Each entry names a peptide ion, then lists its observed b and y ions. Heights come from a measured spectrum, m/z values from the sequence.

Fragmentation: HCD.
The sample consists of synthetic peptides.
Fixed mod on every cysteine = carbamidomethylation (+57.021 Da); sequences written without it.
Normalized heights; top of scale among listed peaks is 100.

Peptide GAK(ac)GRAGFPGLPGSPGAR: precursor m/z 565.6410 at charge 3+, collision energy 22
x:299.171, height:3, assignment:b3
x:321.172, height:100, assignment:y7 2+
x:377.714, height:2, assignment:y8 2+
x:394.214, height:4, assignment:b8 2+
x:400.230, height:3, assignment:y4
x:442.741, height:5, assignment:b9 2+
x:454.751, height:20, assignment:y10 2+
x:471.251, height:24, assignment:b10 2+
x:487.262, height:2, assignment:y5
x:527.793, height:85, assignment:b11 2+
x:528.285, height:22, assignment:y11 2+
x:544.284, height:7, assignment:y6
x:556.796, height:2, assignment:y12 2+
x:576.320, height:5, assignment:b12 2+
x:604.830, height:1, assignment:b13 2+
x:641.337, height:99, assignment:y7
x:648.346, height:2, assignment:b14 2+
x:698.876, height:8, assignment:y15 2+
x:783.929, height:4, assignment:y16 2+
x:787.421, height:16, assignment:b8
x:811.442, height:3, assignment:y9
x:908.495, height:3, assignment:y10
x:941.495, height:13, assignment:b10
x:1054.579, height:43, assignment:b11
x:1055.563, height:10, assignment:y11

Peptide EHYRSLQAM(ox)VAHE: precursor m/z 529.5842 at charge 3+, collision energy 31
x:148.060, height:61, assignment:y1
x:267.109, height:59, assignment:b2
x:285.119, height:71, assignment:y2
x:301.634, height:3, assignment:y5 2+
x:337.152, height:14, assignment:y6 2+
x:356.156, height:25, assignment:y3
x:393.698, height:17, assignment:b6 2+
x:401.182, height:4, assignment:y7 2+
x:430.172, height:4, assignment:b3
x:455.225, height:22, assignment:y4
x:457.724, height:24, assignment:y8 2+
x:493.246, height:24, assignment:b8 2+
x:566.764, height:30, assignment:b9 2+
x:579.290, height:18, assignment:y10 2+
x:602.260, height:18, assignment:y5
x:616.298, height:16, assignment:b10 2+
x:651.817, height:19, assignment:b11 2+
x:660.822, height:100, assignment:y11 2+
x:673.297, height:51, assignment:y6
x:720.346, height:10, assignment:b12 2+
x:729.351, height:6, assignment:y12 2+
x:786.389, height:7, assignment:b6
x:801.356, height:13, assignment:y7
x:914.440, height:8, assignment:y8

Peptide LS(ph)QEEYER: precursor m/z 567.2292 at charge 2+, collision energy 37
x:175.119, height:69, assignment:y1
x:281.090, height:6, assignment:b2
x:304.162, height:28, assignment:y2
x:467.225, height:74, assignment:y3
x:596.267, height:100, assignment:y4
x:725.310, height:96, assignment:y5
x:853.369, height:23, assignment:y6
x:1020.367, height:3, assignment:y7

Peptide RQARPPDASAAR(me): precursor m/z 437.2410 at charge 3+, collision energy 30
x:189.135, height:30, assignment:y1
x:256.656, height:21, assignment:b4 2+
x:260.172, height:4, assignment:y2
x:285.167, height:6, assignment:b2
x:331.209, height:10, assignment:y3
x:351.182, height:12, assignment:y7 2+
x:353.709, height:3, assignment:b6 2+
x:356.204, height:9, assignment:b3
x:399.709, height:40, assignment:y8 2+
x:411.222, height:100, assignment:b7 2+
x:418.241, height:24, assignment:y4
x:446.741, height:5, assignment:b8 2+
x:477.759, height:3, assignment:y9 2+
x:489.278, height:81, assignment:y5
x:512.305, height:6, assignment:b4
x:513.278, height:18, assignment:y10 2+
x:525.776, height:24, assignment:b10 2+
x:561.294, height:38, assignment:b11 2+
x:577.307, height:44, assignment:y11 2+
x:604.305, height:17, assignment:y6
x:701.358, height:26, assignment:y7
x:798.410, height:22, assignment:y8

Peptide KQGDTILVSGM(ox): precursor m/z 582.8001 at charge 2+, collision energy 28
x:166.053, height:74, assignment:y1
x:223.075, height:62, assignment:y2
x:257.161, height:1, assignment:b2
x:310.107, height:100, assignment:y3
x:378.716, height:4, assignment:b7 2+
x:409.175, height:24, assignment:y4
x:428.250, height:2, assignment:b8 2+
x:429.209, height:4, assignment:b4
x:500.277, height:3, assignment:b10 2+
x:522.259, height:14, assignment:y5
x:530.257, height:3, assignment:b5
x:635.343, height:2, assignment:y6
x:643.341, height:24, assignment:b6
x:756.425, height:38, assignment:b7
x:855.493, height:75, assignment:b8
x:942.525, height:21, assignment:b9
x:999.547, height:14, assignment:b10

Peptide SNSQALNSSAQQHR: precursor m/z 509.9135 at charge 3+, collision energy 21
x:202.082, height:31, assignment:b2
x:289.114, height:9, assignment:b3
x:407.202, height:2, assignment:y7 2+
x:464.223, height:10, assignment:y8 2+
x:488.210, height:3, assignment:b5
x:520.765, height:30, assignment:y9 2+
x:556.284, height:65, assignment:y10 2+
x:568.295, height:2, assignment:y4
x:620.313, height:24, assignment:y11 2+
x:663.829, height:100, assignment:y12 2+
x:720.851, height:3, assignment:y13 2+
x:927.439, height:1, assignment:y8

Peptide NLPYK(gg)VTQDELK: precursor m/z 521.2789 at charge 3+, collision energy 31
x:147.113, height:9, assignment:y1
x:228.134, height:16, assignment:b2
x:260.197, height:10, assignment:y2
x:325.187, height:2, assignment:b3
x:365.698, height:2, assignment:b5 2+
x:367.190, height:1, assignment:y6 2+
x:389.239, height:3, assignment:y3
x:415.232, height:1, assignment:b6 2+
x:504.266, height:13, assignment:y4
x:537.793, height:4, assignment:y8 2+
x:619.325, height:10, assignment:y9 2+
x:632.325, height:7, assignment:y5
x:667.851, height:100, assignment:y10 2+
x:730.388, height:2, assignment:b5
x:733.373, height:23, assignment:y6
x:832.441, height:18, assignment:y7
x:1074.579, height:10, assignment:y8
x:1237.642, height:4, assignment:y9

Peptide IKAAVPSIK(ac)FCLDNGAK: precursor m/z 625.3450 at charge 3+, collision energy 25
x:147.113, height:5, assignment:y1
x:242.186, height:5, assignment:b2
x:275.171, height:1, assignment:y3
x:334.211, height:1, assignment:b7 2+
x:384.261, height:2, assignment:b4
x:389.214, height:4, assignment:y4
x:390.753, height:2, assignment:b8 2+
x:462.716, height:21, assignment:y8 2+
x:475.805, height:18, assignment:b9 2+
x:483.329, height:41, assignment:b5
x:504.241, height:13, assignment:y5
x:547.769, height:38, assignment:y9 2+
x:549.340, height:4, assignment:b10 2+
x:604.311, height:9, assignment:y10 2+
x:617.325, height:21, assignment:y6
x:629.355, height:2, assignment:b11 2+
x:667.414, height:17, assignment:b7
x:696.353, height:84, assignment:y12 2+
x:745.887, height:6, assignment:y13 2+
x:777.356, height:48, assignment:y7
x:780.498, height:21, assignment:b8
x:816.924, height:2, assignment:y15 2+
x:880.972, height:2, assignment:y16 2+
x:924.424, height:100, assignment:y8
x:950.603, height:17, assignment:b9
x:1094.530, height:24, assignment:y9
x:1097.672, height:4, assignment:b10
x:1391.699, height:2, assignment:y12

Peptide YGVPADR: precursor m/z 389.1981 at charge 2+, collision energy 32
x:175.119, height:25, assignment:y1
x:221.092, height:37, assignment:b2
x:229.622, height:21, assignment:y4 2+
x:290.146, height:3, assignment:y2
x:361.183, height:11, assignment:y3
x:458.236, height:100, assignment:y4
x:557.304, height:6, assignment:y5
x:614.326, height:25, assignment:y6